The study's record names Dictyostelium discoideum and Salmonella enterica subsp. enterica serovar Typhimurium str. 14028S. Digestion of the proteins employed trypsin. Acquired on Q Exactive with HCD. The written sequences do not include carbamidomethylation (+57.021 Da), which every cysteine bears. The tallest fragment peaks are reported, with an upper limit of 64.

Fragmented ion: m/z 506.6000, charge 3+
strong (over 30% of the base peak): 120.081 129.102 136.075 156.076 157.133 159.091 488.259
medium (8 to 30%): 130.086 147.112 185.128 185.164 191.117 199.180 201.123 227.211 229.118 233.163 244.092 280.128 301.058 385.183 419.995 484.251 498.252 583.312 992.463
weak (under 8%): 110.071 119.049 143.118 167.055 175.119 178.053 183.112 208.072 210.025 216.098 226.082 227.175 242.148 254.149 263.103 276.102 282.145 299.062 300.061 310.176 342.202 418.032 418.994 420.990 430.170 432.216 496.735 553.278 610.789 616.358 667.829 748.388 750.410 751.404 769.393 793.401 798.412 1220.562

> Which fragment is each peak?
110.071 [immonium H], 129.102 [y1-H2O], 130.086 [y1-NH3], 136.075 [immonium Y], 147.112 [y1], 157.133 [a2], 185.128 [b2], 310.176 [y2], 342.202 [int IID], 432.216 [y7 2+], 496.735 [y8 2+], 498.252 [y4], 553.278 [y9 2+], 610.789 [y10 2+], 748.388 [y6], 992.463 [y8], 1220.562 [y10]

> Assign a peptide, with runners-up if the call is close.
AIIDLEN(+0.98)HLSTYK
Confidence: 0.98

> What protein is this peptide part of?
Multifunctional protein pyr1-3 (pyr1-3, P20054, Dictyostelium discoideum), residues 855 to 867.

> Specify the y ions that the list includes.
y1, y2, y4, y6, y7, y8, y9 and y10.